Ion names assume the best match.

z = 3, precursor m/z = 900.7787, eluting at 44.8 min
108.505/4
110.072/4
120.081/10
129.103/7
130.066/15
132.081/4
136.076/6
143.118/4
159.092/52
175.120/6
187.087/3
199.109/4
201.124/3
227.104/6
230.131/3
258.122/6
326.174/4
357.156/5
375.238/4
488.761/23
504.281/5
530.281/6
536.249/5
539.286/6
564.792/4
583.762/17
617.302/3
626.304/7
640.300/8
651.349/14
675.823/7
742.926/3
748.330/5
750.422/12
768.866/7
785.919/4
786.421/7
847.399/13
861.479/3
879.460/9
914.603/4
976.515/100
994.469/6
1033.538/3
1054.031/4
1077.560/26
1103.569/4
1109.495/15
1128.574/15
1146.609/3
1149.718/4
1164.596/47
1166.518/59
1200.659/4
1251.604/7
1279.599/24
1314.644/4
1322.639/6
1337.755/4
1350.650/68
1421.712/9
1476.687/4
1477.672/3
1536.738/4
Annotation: Imm-F 120.081; Imm-Y 136.076; Imm-W 159.092; y1 175.120; internal-TP 199.109; internal-VT 201.124; internal-PE 227.104; internal-PEV 326.174; y3 375.238; y8²⁺ 488.761; y4 504.281; y9-H2O²⁺ 530.281; b4 536.249; y9²⁺ 539.286; b10²⁺ 583.762; b11²⁺ 640.300; y5 651.349; b12²⁺ 675.823; b6 748.330; y6 750.422; b13²⁺ 768.866; b7 847.399; y7 879.460; y8 976.515; b8 994.469; y9 1077.560; b9 1109.495; y10 1164.596; b10 1166.518; a11 1251.604; b11 1279.599; a12 1322.639; b12 1350.650; y12 1421.712
Proposed peptide: DTYRPDVFDGIAWSTPEVFEVTR (99%)
Modified residues: none; Calculated mass: 2699.2867 Da; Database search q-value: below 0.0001; Protein match: Glycosyltransferase (DVU_1891, Q72AU9); Location: 159-181; Taxon: Nitratidesulfovibrio vulgaris; Neutral mass: 2699.314 Da

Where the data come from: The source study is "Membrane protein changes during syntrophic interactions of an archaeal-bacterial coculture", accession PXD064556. Species in the dataset: Nitratidesulfovibrio vulgaris str. Hildenborough and Methanococcus maripaludis S2. Sample conditions: material: whole cells; medium: CCMA medium, anaerobic, 37 °C; time: stationary phase. The peptides result from digestion with trypsin. Instrument and fragmentation method: Orbitrap Exploris 480, HCD.